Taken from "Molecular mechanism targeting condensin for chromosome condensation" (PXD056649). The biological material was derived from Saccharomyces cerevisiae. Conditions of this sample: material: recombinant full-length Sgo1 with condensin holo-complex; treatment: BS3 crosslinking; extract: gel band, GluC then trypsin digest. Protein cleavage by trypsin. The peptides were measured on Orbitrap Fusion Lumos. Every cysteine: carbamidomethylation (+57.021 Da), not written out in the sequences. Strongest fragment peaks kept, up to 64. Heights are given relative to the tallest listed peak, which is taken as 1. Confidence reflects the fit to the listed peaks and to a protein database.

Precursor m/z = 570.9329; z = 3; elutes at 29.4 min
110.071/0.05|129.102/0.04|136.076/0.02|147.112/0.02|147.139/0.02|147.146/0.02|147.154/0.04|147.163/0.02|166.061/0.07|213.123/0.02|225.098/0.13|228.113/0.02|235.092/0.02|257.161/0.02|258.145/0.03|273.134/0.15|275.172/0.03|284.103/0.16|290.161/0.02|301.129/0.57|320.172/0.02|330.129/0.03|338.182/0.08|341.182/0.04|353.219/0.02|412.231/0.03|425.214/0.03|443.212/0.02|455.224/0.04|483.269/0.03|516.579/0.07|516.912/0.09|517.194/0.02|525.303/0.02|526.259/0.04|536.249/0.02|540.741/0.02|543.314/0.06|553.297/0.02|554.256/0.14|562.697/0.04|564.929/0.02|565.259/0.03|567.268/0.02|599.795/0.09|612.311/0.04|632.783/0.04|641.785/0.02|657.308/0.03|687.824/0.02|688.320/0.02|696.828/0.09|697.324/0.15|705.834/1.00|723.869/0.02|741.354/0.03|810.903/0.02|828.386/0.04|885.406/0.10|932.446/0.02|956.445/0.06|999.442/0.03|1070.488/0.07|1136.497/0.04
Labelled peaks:
y13^2	705.834
b2	301.129
y13-NH3^2	697.324
a2	273.134
y8	885.406
y13-H2O^2	696.828
y11^2	599.795
y14^3 13C	516.912
y14^3	516.579
y10	1070.488
y9	956.445
H immonium	110.071
y7	828.386
y1-H2O	129.102
internal-PDKN	455.224
internal-PDK	341.182
y5	612.311
internal-PDKNA	526.259
y2-NH3	258.145
y4	483.269
y6	741.354
y3	412.231
internal-EEA	330.129
y12^2	657.308
y2	275.172
precursor-NH3^3	565.259
precursor-H2O^3	564.929
y2-H2O	257.161
Y immonium	136.076
y8^2	443.212
y1	147.112
Best candidate: YHPDKNAGSEEAHQK [almost certain, 99%]
Mods: none
Error: +0.6 ppm
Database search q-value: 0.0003
Protein: DnaJ-related protein SCJ1 (SCJ1, P25303)
Species: Saccharomyces cerevisiae
Precursor neutral mass: 1709.777 Da